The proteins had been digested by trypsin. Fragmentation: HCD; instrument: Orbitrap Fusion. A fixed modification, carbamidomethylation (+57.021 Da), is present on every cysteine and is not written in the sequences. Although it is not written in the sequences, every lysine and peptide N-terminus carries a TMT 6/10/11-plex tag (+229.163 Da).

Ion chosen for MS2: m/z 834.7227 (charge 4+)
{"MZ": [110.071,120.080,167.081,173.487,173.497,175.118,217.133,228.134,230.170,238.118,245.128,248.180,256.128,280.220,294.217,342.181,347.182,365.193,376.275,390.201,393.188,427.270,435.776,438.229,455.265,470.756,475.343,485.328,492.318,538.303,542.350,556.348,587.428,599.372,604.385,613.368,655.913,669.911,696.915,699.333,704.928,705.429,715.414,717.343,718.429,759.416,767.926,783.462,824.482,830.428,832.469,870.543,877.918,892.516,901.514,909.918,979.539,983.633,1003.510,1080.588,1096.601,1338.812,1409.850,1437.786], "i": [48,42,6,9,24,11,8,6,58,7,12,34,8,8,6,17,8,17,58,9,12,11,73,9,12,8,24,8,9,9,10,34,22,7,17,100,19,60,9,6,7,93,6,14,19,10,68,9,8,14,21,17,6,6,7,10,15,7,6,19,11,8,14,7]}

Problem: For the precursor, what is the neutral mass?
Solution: Taking the proton mass 1.00728 off the m/z and then multiplying by 4 gives 3334.862 Da.

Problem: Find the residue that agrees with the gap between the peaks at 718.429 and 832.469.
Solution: The distance between the peaks is 114.040, which fits the residue mass of asparagine (N), 114.043.

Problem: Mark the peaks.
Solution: 376.28 = y1 +K, 475.34 = y2 +V, 604.39 = y3 +E, 718.43 = y4 +N, 832.47 = y5 +N, 979.54 = y6 +F, 1080.59 = y7 +T, 1437.79 = y10 +PFI, 767.93 = y11++ +P, 587.43 = b1 +K, 294.22 = b1++, 870.54 = b4 +PAD, 435.78 = b4++, 983.63 = b5 +L, 492.32 = b5++, 556.35 = b6++ +Q, 613.37 = b7++ +N, 1338.81 = b8 +L, 669.91 = b8++, 1409.85 = b9 +A, 705.43 = b9++, 901.51 = b13++, 759.42 = y11-NH3++, 696.92 = b9-NH3++, 824.48 = b12-NH3++, 892.52 = b13-H2O++, 217.13 = PF-CO internal, 228.13 = NL internal, 238.12 = PGT-H2O internal, 245.13 = PF internal, 256.13 = PGT internal, 342.18 = PPF internal, 393.19 = PGTH internal, 455.27 = PPFI internal, 110.07 = imm(H), 120.08 = imm(F), 230.17 = intact tag

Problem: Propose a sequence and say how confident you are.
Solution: KPADLQNLAPGTHPPFITFNNEVK, high

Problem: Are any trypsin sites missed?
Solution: It has none.

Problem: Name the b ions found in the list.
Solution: b1, b4, b5, b6, b7, b8, b9 and b13.

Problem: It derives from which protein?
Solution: Chloride intracellular channel protein (CLIC4, A0A0B8RZN4), residues 62 to 85.